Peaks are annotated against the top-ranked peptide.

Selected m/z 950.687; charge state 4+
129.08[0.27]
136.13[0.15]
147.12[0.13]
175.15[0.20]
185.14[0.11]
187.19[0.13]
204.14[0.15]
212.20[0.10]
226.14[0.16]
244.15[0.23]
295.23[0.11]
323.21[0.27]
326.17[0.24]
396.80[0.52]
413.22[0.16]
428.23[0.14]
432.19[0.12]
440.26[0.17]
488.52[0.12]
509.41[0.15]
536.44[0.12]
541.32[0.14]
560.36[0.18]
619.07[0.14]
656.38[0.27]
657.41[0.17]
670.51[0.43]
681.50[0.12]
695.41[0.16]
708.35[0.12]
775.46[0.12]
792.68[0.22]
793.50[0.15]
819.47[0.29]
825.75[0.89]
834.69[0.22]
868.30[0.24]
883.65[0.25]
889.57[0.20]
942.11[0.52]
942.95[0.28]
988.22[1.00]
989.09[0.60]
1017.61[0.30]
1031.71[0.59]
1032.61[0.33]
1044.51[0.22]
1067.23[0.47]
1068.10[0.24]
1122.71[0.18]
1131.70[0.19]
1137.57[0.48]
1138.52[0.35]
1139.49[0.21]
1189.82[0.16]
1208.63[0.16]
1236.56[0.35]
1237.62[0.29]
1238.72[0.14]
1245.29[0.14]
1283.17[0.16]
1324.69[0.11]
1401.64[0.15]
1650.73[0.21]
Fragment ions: 988.22 is y18 2+, 1031.71 is y19 2+, 1137.57 is b11, 1067.23 is y20 2+, 1236.56 is b12, 1138.52 is b11 M+1, 819.47 is b7, 1237.62 is b12 M+1, 656.38 is b6, 129.08 is a1 or y1-H2O, 834.69 is b16 2+, 1650.73 is b16-NH3, 1131.70 is y21 2+, 1122.71 is y21-H2O 2+, 1208.63 is a12, 1189.82 is b34 3+, 136.13 is imm Y, 619.07 is b12 2+, 428.23 is b4, 541.32 is b5, 147.12 is y1, 708.35 is y7
Rank 1: RGDVLDYSSSGVSTNEASPLDPITEEDEKSDQSGSK 90%
Modifications: none
Elemental formula: C155H247N43O68
Share of listed intensity explained: 40%
Bond coverage: 13 of 35
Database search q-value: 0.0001
Measured neutral mass: 3798.719 Da
Order not shown by the fragments: R1-V4, S8-G11, S13-N15, P19-K29, S30-G34

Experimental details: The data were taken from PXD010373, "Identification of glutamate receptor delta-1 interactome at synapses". Taxonomy: Mus musculus. Conditions of this sample: strain: Swiss; material: brain synaptic membrane fraction; time: postnatal day 15; extract: immunoprecipitation, on-bead tryptic digest. Proteolytic enzyme: trypsin. Tandem mass spectra were obtained on Orbitrap Fusion Lumos by means of HCD fragmentation. Fragment tolerance: 0.5 m/z.